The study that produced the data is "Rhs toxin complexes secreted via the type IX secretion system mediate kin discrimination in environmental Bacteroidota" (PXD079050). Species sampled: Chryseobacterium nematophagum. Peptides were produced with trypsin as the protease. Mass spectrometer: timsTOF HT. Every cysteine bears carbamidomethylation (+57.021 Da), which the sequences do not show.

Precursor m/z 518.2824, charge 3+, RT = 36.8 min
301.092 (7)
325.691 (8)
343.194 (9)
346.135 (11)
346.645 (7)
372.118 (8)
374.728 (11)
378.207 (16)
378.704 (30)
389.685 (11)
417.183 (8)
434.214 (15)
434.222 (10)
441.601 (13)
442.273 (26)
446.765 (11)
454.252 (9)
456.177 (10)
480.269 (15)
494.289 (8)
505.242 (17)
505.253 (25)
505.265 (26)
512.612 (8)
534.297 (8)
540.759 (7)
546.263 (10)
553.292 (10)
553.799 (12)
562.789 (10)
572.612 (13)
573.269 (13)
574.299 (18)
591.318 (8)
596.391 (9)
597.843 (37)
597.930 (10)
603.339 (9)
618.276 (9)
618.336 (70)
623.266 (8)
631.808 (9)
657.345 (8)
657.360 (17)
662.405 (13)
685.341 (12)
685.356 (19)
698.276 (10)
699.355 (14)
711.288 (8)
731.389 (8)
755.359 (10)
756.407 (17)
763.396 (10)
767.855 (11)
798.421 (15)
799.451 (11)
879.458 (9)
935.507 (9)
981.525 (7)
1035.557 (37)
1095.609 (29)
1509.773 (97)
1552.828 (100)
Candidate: DDKVNLIHIAVCR
Chance of being right: 99%
Modifications: only the fixed ones | Formula: C66H113N21O20S | Calculated monoisotopic mass: 1551.8191 Da | Intensity explained: 34% | Backbone bonds with an ion: 7 of 12 | Neutral mass: 1551.825 Da | Order taken from the database: D1-K3, N5-L6, V11-R13
What each peak is: y3 (434.21); y4 (505.25); y5 (618.34); y6^2 (378.21); y9 (1095.61); y10^2 (597.84); b6 (685.36); b7 (798.42); b8 (935.51); a6 (657.36); precursor-NH3^3 (512.61); precursor (1552.83)